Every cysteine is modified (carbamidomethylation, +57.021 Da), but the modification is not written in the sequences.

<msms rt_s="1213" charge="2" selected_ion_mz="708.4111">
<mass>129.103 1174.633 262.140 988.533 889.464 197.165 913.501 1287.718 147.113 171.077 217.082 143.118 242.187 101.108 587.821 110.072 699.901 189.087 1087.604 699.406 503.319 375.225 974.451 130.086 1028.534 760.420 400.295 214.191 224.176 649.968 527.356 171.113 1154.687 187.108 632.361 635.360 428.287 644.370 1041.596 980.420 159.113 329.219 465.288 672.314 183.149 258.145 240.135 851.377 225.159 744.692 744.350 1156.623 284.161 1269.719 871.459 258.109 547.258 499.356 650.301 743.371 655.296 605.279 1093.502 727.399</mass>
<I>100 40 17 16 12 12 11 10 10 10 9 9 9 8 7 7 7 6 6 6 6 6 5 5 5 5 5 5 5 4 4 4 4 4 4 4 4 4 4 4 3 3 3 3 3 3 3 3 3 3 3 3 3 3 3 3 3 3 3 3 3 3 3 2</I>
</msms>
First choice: KISVVEQEKIDK (confidence 60%) or KLSVVEQEKIDK (confidence 35%)
Leucine and isoleucine cannot be told apart here.
Observed mass: 1414.808 Da
Fragment ions (top candidate): y(1) at 147.113, y(2) at 262.140, y(3) at 375.225, y(4) at 503.319, y(5) at 632.361, y(6) at 760.420, y(7) at 889.464, y(8) at 988.533, y(9) at 1087.604, y(10) at 1174.633, y(10) 2+ at 587.821, y(11) at 1287.718, b(2) at 242.187, b(3) at 329.219, b(4) at 428.287, b(5) at 527.356, b(8) at 913.501, b(9) at 1041.596, b(10) at 1154.687, b(11) 2+ at 635.360, y(1)-H2O at 129.103, y(1)-NH3 at 130.086, y(7)-H2O at 871.459, y(10)-H2O at 1156.623, b(2)-H2O at 224.176, b(2)-NH3 at 225.159, a(1) at 101.108, a(2) at 214.191, a(4) at 400.295, p-H2O 2+ at 699.406, p-NH3 2+ at 699.901, int(SV-CO) at 159.113, int(SV) at 187.108, int(EK-H2O) at 240.135, int(EQ) at 258.109, int(EK) at 258.145

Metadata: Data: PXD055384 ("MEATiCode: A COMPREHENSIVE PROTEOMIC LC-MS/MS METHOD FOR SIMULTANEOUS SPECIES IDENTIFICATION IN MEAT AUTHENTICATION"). Experimental condition: extract: ammonium bicarbonate protein extract, tryptic digest. The peptides result from digestion with trypsin. These are HCD spectra acquired on Q Exactive.